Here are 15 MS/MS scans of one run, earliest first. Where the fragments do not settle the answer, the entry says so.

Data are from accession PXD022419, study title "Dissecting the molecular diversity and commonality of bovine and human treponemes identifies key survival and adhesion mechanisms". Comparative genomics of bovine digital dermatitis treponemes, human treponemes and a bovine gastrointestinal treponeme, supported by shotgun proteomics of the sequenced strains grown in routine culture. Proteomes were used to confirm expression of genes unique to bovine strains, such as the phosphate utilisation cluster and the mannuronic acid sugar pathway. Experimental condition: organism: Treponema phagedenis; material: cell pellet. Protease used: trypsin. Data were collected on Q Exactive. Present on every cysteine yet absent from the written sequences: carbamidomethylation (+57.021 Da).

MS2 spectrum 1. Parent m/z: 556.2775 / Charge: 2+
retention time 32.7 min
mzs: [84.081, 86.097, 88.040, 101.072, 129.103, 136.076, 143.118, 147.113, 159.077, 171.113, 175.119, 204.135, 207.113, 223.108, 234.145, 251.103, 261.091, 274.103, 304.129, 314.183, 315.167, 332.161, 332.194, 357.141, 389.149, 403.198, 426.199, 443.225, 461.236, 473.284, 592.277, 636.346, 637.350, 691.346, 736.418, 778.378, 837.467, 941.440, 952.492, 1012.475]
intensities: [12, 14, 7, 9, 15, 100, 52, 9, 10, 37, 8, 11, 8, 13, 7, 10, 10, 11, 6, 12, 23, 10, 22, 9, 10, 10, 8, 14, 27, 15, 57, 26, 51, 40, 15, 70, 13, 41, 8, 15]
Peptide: VAYSVMEQGK
Reliability: 0.99
Identified fragments:
84.081 imm. K-NH3
101.072 imm. Q
129.103 y1-H2O
136.076 imm. Y
143.118 a2
147.113 y1
171.113 b2
204.135 y2
223.108 int(YS-CO)
251.103 int(YS)
261.091 int(ME)
314.183 y3-H2O
315.167 y3-NH3
332.194 y3
389.149 int(MEQ)
403.198 b4-H2O
443.225 y4-H2O
461.236 y4
592.277 y5
691.346 y6
778.378 y7
941.440 y8
1012.475 y9

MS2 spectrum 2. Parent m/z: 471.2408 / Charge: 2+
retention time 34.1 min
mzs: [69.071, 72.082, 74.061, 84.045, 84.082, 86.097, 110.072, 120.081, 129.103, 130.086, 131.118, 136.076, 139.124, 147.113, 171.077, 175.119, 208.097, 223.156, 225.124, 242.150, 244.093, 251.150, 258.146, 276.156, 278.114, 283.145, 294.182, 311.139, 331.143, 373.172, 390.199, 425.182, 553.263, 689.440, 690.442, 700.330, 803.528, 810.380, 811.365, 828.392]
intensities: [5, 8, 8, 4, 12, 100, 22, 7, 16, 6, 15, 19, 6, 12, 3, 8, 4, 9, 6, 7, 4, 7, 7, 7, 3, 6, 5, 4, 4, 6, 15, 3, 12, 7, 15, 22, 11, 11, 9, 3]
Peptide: IQFYNEK
Reliability: 0.99
Identified fragments:
84.045 imm. E-H2O
84.082 imm. K-NH3
86.097 imm. L/I
120.081 imm. F
129.103 y1-H2O
130.086 y1-NH3
136.076 imm. Y
147.113 y1
225.124 b2-NH3
242.150 b2
244.093 int(NE)
258.146 y2-H2O
276.156 y2
278.114 int(YN)
283.145 int(FY-CO)
311.139 int(FY)
373.172 y3-NH3
390.199 y3
425.182 int(FYN)
553.263 y4
700.330 y5
810.380 y6-H2O
811.365 y6-NH3
828.392 y6

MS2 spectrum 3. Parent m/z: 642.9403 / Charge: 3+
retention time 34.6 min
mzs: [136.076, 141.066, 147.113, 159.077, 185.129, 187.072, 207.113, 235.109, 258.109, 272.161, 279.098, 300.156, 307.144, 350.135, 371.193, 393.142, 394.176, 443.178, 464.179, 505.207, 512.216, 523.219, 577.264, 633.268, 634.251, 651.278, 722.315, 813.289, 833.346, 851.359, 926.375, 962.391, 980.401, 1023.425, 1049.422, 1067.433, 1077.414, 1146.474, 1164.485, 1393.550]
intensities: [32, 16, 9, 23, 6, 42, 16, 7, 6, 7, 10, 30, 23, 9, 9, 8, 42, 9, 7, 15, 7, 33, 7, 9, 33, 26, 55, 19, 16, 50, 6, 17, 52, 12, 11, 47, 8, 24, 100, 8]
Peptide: GEIAYDNPSEEAQESCK
Reliability: 0.99
Identified fragments:
136.076 imm. Y
147.113 y1
159.077 a2
185.129 int(IA)
187.072 b2
207.113 int(AY-CO)
235.109 int(AY)
258.109 int(QE)
272.161 a3
279.098 int(YD)
300.156 b3
307.144 y2
350.135 int(AYD)
371.193 b4
393.142 int(YDN)
394.176 y3
443.178 int(PSEE)
464.179 int(AYDN)
505.207 y4-H2O
523.219 y4
633.268 y5-H2O
634.251 y5-NH3
651.278 y5
722.315 y6
833.346 y7-H2O
851.359 y7
962.391 y8-H2O
980.401 y8
1049.422 y9-H2O
1067.433 y9
1146.474 y10-H2O
1164.485 y10
1393.550 y12

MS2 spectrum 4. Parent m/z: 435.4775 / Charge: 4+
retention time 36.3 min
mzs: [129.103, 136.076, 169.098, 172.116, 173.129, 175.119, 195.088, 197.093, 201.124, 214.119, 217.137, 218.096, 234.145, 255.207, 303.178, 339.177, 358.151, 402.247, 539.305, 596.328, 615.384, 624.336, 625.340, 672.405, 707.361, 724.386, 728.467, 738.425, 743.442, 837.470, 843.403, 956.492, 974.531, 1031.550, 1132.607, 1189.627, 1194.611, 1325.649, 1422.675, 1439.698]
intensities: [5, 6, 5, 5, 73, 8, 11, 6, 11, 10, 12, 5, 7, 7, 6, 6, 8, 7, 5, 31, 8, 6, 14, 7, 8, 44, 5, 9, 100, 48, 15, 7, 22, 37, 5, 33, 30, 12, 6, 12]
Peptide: SIVNMYGHLQGHVQR
Reliability: 0.99
Identified fragments:
136.076 imm. Y
173.129 a2
175.119 y1
195.088 int(GH)
201.124 b2
214.119 int(VN)
303.178 y2
358.151 int(YGH)
402.247 y3
539.305 y4
596.328 y5
707.361 y6-NH3
724.386 y6
837.470 y7
974.531 y8
1031.550 y9
1194.611 y10
1325.649 y11
1422.675 y12-NH3
1439.698 y12

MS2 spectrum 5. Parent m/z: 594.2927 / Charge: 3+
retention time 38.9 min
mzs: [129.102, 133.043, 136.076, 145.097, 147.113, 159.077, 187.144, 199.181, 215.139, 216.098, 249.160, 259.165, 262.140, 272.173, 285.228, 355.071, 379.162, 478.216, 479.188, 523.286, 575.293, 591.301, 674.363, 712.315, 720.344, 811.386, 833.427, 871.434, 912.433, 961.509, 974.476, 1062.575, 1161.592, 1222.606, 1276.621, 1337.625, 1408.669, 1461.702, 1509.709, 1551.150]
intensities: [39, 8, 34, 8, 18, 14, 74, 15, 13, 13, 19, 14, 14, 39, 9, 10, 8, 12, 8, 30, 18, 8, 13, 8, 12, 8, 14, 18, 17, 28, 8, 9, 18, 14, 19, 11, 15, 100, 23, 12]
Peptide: TGLTADCTKLEISEDK
Reliability: 0.99
Identified fragments:
129.102 y1-H2O
133.043 imm. C(cam)
147.113 y1
159.077 b2
262.140 y2
478.216 y4
591.301 y5
720.344 y6
833.427 y7
1062.575 y9
1222.606 y10
1337.625 y11
1408.669 y12
1509.709 y13

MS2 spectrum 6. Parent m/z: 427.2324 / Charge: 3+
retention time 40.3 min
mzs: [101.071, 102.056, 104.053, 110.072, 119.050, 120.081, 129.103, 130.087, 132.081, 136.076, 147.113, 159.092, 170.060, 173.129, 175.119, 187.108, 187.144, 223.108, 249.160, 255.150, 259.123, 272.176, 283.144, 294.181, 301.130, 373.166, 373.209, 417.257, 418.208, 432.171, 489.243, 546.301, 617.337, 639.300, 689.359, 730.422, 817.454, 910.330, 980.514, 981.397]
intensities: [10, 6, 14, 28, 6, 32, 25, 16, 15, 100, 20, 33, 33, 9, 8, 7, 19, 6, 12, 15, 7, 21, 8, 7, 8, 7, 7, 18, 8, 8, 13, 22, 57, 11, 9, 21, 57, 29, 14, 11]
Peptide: WIYSLAENRK
Reliability: 0.99
Identified fragments:
102.056 imm. E
129.103 y1-H2O
130.087 y1-NH3
136.076 imm. Y
147.113 y1
159.092 imm. W
272.176 a2
417.257 y3
546.301 y4
617.337 y5
730.422 y6
817.454 y7
980.514 y8

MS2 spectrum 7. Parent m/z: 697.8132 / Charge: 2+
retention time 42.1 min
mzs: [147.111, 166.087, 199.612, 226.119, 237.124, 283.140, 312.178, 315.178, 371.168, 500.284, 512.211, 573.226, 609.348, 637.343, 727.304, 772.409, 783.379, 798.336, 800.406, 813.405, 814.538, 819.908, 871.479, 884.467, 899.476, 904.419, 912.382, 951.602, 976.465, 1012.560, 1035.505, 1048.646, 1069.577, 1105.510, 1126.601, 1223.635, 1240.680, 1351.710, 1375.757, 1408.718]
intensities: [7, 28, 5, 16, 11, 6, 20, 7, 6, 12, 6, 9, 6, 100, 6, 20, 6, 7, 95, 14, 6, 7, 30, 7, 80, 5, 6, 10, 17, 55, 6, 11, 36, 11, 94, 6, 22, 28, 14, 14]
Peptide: TGMEYCLLDHR
Reliability: 0.90
Identified fragments:
312.178 y2
813.405 y6
976.465 y7
1105.510 y8
Apparently also in the isolation window: EESPHLQTLLVK [z=2] - y1 147.111, y7 814.538, y8 951.602, b9 1035.505, y9 1048.646

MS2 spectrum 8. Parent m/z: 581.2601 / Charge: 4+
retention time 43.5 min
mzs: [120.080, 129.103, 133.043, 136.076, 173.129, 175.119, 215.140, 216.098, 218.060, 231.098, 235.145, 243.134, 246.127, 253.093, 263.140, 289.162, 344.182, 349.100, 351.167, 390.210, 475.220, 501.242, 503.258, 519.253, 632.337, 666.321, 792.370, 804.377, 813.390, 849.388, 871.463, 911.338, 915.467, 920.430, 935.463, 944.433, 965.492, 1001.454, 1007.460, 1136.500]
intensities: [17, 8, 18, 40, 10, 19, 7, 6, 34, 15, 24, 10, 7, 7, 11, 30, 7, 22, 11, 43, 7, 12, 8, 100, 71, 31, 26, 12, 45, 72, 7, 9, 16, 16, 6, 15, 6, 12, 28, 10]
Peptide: KKEFEYDFNPIDSQCNCK
Reliability: 0.60
Other possibilities: another sequence or form (0.40)
Identified fragments:
120.080 imm. F
129.103 b2++
133.043 imm. C(cam)
136.076 imm. Y
911.338 y7

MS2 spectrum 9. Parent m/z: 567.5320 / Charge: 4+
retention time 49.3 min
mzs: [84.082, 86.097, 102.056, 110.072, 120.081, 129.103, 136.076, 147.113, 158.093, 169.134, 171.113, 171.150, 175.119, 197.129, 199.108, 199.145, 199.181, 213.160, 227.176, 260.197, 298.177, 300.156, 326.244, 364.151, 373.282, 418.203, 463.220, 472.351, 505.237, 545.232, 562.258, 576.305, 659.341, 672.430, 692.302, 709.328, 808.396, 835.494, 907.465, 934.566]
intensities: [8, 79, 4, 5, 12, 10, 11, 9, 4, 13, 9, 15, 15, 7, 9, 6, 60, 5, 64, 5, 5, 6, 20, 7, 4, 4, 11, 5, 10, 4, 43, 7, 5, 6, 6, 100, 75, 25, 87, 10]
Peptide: LTAPNLVECANCGNLIQSHR
Reliability: 0.60
Other possibilities: another sequence or form (0.40)
Identified fragments:
86.097 imm. L/I
102.056 imm. E
110.072 imm. H
158.093 y1-NH3
175.119 y1
197.129 b2-H2O
907.465 y8-NH3
Apparently also in the isolation window: LIVVFGSGGER [z=2] - b2 227.176, b3 326.244, y4 418.203, y5 505.237, y6 562.258, y7 709.328, y8 808.396

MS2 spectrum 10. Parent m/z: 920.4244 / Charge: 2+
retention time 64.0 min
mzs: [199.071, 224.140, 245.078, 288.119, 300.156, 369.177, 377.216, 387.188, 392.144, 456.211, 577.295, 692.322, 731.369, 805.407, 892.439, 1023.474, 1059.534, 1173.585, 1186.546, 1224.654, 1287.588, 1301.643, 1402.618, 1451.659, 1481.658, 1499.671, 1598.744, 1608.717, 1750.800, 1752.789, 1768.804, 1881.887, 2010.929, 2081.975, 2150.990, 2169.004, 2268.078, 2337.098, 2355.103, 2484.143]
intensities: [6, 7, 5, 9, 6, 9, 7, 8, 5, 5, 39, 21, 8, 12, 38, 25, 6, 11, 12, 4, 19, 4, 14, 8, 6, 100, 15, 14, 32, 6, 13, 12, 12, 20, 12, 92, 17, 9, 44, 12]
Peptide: DEFFQNTNIGDVVEGR
Reliability: 0.90
Identified fragments:
245.078 b2
392.144 b3
731.369 y7
1059.534 y10
1173.585 y11
1301.643 y12
1608.717 b14

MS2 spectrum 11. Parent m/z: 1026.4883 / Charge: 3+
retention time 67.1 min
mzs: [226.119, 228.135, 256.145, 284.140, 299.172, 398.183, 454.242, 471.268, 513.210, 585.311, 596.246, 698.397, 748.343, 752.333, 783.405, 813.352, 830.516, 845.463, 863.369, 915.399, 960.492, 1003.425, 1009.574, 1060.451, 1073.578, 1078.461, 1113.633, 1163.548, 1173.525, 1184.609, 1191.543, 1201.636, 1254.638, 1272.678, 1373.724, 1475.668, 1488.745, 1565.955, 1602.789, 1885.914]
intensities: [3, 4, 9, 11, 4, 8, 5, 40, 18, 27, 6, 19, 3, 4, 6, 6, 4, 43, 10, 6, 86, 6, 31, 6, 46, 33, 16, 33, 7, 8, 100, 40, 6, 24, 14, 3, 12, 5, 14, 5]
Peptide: YIYHGNDGTGLPWNDTAQIDFLNPQAR with an M+1 precursor
Reliability: 0.90
Identified fragments:
226.119 int(PQ)
228.135 int(LN)
256.145 int(PW-CO)
284.140 int(PW)
398.183 int(PWN)
454.242 y4-NH3
471.268 y4
513.210 int(PWND)
585.311 y5
698.397 y6
748.343 b6
845.463 y7
863.369 b7
960.492 y8
1003.425 b9-H2O
1060.451 b10-H2O
1073.578 y9
1078.461 b10
1163.548 a11
1173.525 b11-H2O
1184.609 y10-NH3
1191.543 b11
1201.636 y10
1272.678 y11
1373.724 y12
1488.745 y13
1602.789 y14
1885.914 y16

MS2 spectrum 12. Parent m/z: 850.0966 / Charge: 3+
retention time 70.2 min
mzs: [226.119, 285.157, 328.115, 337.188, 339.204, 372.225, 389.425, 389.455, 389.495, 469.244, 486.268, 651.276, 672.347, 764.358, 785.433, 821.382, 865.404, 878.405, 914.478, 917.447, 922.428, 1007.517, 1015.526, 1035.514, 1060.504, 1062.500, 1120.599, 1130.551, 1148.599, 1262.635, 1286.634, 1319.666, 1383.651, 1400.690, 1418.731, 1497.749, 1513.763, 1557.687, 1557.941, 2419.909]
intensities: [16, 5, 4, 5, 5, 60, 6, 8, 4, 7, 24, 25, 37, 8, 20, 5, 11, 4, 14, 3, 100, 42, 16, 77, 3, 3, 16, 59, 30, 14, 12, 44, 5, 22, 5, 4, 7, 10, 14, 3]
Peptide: YRSEDLTGILNGVDTEIWNPQK
Reliability: 0.99
Identified fragments:
226.119 int(PQ)
285.157 int(LNG)
372.225 y3
469.244 y4-NH3
486.268 y4
651.276 b5
672.347 y5
764.358 b6
785.433 y6
865.404 b7
914.478 y7
922.428 b8
1007.517 a9
1015.526 y8
1035.514 b9
1120.599 a10
1130.551 y9
1148.599 b10
1262.635 b11
1286.634 y11
1319.666 b12
1383.651 y12-NH3
1400.690 y12
1418.731 b13
1513.763 y13

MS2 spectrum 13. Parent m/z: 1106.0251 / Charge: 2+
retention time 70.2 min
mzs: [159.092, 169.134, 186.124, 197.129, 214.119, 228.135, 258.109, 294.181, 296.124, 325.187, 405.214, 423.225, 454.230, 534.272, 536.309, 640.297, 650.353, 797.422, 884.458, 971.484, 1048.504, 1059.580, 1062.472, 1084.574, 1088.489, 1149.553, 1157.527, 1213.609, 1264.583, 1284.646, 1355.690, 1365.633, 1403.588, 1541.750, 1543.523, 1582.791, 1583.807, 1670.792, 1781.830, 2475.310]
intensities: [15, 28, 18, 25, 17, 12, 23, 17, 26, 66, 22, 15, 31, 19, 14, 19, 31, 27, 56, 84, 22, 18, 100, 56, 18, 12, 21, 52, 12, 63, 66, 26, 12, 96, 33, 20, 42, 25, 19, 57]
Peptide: DTPVQEGEAAELSSFNIEFK
Reliability: 0.99
Identified fragments:
169.134 int(PV-CO)
197.129 int(PV)
228.135 int(VQ)
258.109 int(QE)
294.181 y2
296.124 b3-H2O
325.187 int(PVQ)
405.214 y3-H2O
423.225 y3
454.230 int(PVQE)
536.309 y4
640.297 int(PVQEGE)
650.353 y5
797.422 y6
884.458 y7
971.484 y8
1048.504 y19++
1084.574 y9
1213.609 y10
1284.646 y11
1355.690 y12
1541.750 y14
1670.792 y15
1781.830 y16-NH3
Apparently also in the isolation window: GASPSFADLTDTGPDALFESGR [z=2] - b11 1062.472, y11 1149.553, y12 1264.583, y13 1365.633

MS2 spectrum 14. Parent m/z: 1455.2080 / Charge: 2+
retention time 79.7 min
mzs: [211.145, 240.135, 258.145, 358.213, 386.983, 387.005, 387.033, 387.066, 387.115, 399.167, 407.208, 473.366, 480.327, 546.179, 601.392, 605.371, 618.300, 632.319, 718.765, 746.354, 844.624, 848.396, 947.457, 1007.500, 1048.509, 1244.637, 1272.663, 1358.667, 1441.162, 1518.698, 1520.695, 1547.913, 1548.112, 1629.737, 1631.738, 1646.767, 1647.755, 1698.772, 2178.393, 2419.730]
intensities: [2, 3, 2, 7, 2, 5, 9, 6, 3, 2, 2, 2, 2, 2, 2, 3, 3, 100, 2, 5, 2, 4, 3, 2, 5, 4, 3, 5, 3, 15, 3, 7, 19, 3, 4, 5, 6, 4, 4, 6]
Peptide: GSIFPLFMEQIQCGGPVTVTDPQMTR
Reliability: 0.90
Identified fragments:
211.145 int(PL)
240.135 b3-H2O
258.145 b3
358.213 int(IFP)
407.208 y3
618.300 int(PLFME)
632.319 y5
746.354 int(PLFMEQ)
848.396 y7
947.457 y8
1048.509 y9
1244.637 y11
1358.667 y13
1518.698 y14
1629.737 y15-NH3
1646.767 y15
1647.755 b15-H2O

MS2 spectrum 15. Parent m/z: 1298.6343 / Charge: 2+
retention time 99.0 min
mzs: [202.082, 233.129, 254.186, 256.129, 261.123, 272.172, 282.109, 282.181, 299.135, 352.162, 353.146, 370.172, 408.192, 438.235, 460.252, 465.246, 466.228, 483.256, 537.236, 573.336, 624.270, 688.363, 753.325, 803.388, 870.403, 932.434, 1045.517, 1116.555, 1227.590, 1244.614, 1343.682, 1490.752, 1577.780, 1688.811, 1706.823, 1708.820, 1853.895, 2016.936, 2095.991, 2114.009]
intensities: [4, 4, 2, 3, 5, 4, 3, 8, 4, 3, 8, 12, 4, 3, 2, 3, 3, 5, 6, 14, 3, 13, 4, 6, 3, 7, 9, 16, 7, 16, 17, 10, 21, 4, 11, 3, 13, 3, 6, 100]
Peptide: NSPALPYFESFVQALEDDLSTPR
Reliability: 0.99
Identified fragments:
202.082 b2
233.129 int(PY-CO)
256.129 int(SPA)
261.123 int(PY)
272.172 y2
282.109 b3-NH3
282.181 int(PAL)
299.135 b3
352.162 b4-H2O
353.146 b4-NH3
370.172 b4
408.192 int(PYF)
460.252 y4
465.246 b5-H2O
466.228 b5-NH3
483.256 b5
537.236 int(PYFE)
573.336 y5
624.270 int(PYFES)
688.363 y6
803.388 y7
932.434 y8
1045.517 y9
1116.555 y10
1227.590 y11-NH3
1244.614 y11
1343.682 y12
1490.752 y13
1577.780 y14
1688.811 y15-H2O
1706.823 y15
1853.895 y16
2095.991 y18-H2O
2114.009 y18